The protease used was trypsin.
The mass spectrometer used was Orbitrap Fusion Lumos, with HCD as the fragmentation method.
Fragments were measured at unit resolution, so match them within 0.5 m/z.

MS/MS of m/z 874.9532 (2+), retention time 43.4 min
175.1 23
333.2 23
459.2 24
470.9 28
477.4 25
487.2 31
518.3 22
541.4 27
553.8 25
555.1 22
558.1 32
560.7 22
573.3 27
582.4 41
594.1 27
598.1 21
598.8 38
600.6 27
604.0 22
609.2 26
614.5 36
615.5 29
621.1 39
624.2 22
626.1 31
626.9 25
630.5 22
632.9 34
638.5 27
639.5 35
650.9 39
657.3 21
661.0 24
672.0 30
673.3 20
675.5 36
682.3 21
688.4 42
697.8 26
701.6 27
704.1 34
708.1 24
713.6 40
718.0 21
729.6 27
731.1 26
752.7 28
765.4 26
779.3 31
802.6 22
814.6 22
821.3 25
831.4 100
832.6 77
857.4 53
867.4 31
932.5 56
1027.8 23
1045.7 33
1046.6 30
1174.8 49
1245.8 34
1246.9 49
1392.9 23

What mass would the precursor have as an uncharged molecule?
1747.892 Da, the result of (m/z minus 1.00728) times 2.

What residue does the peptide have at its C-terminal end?
Residue: arginine (R).

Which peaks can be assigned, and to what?
175.1 is y1, 621.1 is y5, 831.4 is y7, 932.5 is y8, 1045.7 is y9, 1174.8 is y10, 1245.8 is y11, 1392.9 is y12, 704.1 is b7, 487.2 is b5-NH3

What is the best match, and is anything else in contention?
NGANFAELTPLGFLER - 99%